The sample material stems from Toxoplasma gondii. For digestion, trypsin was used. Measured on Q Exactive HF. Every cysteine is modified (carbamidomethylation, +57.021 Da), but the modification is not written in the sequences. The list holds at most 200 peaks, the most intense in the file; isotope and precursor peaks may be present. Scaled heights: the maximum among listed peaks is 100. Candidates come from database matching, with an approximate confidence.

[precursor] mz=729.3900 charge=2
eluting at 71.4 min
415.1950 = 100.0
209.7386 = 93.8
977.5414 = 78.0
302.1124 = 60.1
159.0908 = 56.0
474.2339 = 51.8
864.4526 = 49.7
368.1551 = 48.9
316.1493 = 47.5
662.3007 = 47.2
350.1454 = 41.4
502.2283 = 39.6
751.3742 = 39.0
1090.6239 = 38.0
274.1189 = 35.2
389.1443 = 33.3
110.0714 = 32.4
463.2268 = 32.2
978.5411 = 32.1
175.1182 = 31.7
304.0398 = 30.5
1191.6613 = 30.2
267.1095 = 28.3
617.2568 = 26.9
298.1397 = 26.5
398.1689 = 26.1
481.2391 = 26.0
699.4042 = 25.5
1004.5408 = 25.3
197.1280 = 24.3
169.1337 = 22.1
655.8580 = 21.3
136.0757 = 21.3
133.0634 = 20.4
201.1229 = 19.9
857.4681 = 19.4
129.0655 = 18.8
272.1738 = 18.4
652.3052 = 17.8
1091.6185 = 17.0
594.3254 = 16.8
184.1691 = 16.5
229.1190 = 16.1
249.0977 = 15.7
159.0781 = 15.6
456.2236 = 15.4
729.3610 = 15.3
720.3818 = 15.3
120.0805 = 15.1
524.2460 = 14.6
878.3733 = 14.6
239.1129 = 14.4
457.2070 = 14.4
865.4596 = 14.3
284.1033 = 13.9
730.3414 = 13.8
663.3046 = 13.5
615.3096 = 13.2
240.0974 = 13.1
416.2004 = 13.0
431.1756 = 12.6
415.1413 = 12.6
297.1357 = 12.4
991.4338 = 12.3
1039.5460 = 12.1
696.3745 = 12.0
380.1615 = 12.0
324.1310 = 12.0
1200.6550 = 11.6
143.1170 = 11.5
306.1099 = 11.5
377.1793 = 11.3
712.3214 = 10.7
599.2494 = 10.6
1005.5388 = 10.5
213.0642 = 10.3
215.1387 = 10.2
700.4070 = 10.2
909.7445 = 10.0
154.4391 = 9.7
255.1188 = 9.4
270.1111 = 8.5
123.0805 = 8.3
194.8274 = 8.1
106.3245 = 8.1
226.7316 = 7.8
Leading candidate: (ac)-SHTILLVQFSDR [0.99]
Modifications: acetylation on the N-terminus | Chemical formula: C65H104N18O20 | Calculated monoisotopic mass: 1456.7674 Da | Intensity explained: 34% | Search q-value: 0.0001 | Precursor neutral mass: 1456.765 Da
Interpreted peaks:
imm(H): 110.0714
imm(F): 120.0805
y1: 175.1182
a2: 239.1129
b2-H2O: 249.0977
b2: 267.1095
b3-H2O: 350.1454
b3: 368.1551
y3: 377.1793
b4-H2O: 463.2268
b4: 481.2391
y4: 524.2460
b5: 594.3254
y5: 652.3052
y11-H2O^2+: 655.8580
precursor-H2O^2+: 720.3818
y6: 751.3742
y7: 864.4526
y7 13C: 865.4596
y8: 977.5414
y8 13C: 978.5411
y9: 1090.6239
y9 13C: 1091.6185
y10: 1191.6613